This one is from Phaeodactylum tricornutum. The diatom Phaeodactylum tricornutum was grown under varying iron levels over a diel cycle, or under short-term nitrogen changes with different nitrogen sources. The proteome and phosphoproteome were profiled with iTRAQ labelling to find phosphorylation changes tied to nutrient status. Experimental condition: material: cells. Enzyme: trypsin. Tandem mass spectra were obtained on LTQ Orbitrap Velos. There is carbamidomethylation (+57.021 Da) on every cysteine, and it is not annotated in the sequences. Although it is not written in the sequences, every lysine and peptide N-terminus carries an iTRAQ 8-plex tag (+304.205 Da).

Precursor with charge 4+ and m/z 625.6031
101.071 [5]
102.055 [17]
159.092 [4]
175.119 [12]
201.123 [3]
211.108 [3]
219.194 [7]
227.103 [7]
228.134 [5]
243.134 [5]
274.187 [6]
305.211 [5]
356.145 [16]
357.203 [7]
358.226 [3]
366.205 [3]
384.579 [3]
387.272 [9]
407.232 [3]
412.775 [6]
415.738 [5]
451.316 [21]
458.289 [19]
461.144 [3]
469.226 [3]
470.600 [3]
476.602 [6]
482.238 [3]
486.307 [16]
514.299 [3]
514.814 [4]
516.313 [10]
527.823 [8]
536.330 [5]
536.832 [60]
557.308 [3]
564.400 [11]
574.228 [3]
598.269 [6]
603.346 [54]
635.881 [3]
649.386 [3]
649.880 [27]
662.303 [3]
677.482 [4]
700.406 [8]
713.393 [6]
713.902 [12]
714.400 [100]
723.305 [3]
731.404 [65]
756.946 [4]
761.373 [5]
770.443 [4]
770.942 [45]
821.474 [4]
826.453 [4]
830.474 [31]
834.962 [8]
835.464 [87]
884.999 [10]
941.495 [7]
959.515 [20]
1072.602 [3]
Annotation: 714.40 [b7++], 835.46 [b9++], 731.40 [y6], 536.83 [b4++], 603.35 [y5], 770.94 [b8++], 830.47 [y7], 649.88 [b6++], 959.52 [y8], 102.06 [imm(E)], 486.31 [b3++], 356.15 [int(PEE)], 175.12 [y1], 885.00 [b10++], 516.31 [y4], 387.27 [y3], 527.82 [b4-H2O++], 941.50 [y8-H2O], 357.20 [y6-H2O++], 227.10 [int(PE)], 713.39 [y6-H2O], 412.78 [b2++], 274.19 [y2], 598.27 [int(PEELE)], 243.13 [int(EL)], 305.21 [whole tag], 101.07 [imm(Q)], 228.13 [int(VQ)], 415.74 [y7++], 826.45 [b9-H2O++], 366.21 [y6++], 1072.60 [y9], 469.23 [int(PEEL)], 407.23 [y7-NH3++]
Likeliest peptide: SKFTPEELEVQSELVR, near certain
Intensity explained: 80% | Bond coverage: 13 of 15 | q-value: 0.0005 | Protein's organism: Phaeodactylum tricornutum